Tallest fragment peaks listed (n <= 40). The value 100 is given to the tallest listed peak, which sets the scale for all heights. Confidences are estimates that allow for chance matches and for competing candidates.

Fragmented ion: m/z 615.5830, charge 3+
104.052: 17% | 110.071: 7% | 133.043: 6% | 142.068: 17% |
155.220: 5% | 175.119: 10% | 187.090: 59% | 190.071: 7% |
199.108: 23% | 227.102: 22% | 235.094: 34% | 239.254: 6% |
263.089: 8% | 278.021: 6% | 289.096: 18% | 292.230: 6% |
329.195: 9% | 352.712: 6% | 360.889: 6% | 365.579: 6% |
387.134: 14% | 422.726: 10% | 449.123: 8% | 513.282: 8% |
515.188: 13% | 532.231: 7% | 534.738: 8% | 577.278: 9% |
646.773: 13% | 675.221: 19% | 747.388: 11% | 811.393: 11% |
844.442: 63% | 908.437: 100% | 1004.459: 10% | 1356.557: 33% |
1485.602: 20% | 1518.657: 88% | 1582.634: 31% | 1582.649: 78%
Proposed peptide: MMPEC(cam)QC(cam)PPHM(ox)TGPR
Conf.: 0.99
Chemical formula: C73H117N23O23S5
Monoisotopic mass: 1843.7296 Da
Intensity explained: 76%
Cleavages seen: 9 of 14
Precursor neutral mass: 1843.727 Da
Residues whose order the peaks leave open: C5-Q6, P9-H10, M11-T12, G13-P14
Assignments:
m/z 175.119: y_1 +R
m/z 329.195: y_3 +GP
m/z 577.278: y_5 +M(ox)T
m/z 811.393: y_7 +PH
m/z 908.437: y_8 +P
m/z 534.738: y_9²⁺ +C(cam)
m/z 1356.557: y_11 +C(cam)Q
m/z 1485.602: y_12 +E
m/z 1582.649: y_13 +P
m/z 263.089: b_2 +MM
m/z 513.282: y_5-CH4SO
m/z 747.388: y_7-CH4SO
m/z 844.442: y_8-CH4SO
m/z 1518.657: y_13-CH4SO
m/z 235.094: a_2
m/z 199.108: internal-PE-CO
m/z 227.102: internal-PE
m/z 289.096: internal-C(cam)Q
m/z 387.134: internal-PEC(cam)
m/z 515.188: internal-PEC(cam)Q
m/z 675.221: internal-PEC(cam)QC(cam)
m/z 104.052: imm. M
m/z 110.071: imm. H
m/z 133.043: imm. C(cam)

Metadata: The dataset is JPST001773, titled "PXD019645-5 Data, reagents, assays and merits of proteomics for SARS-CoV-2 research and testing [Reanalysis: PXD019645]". enzyme=trypsin. The mass spectrometer was Orbitrap Fusion Lumos.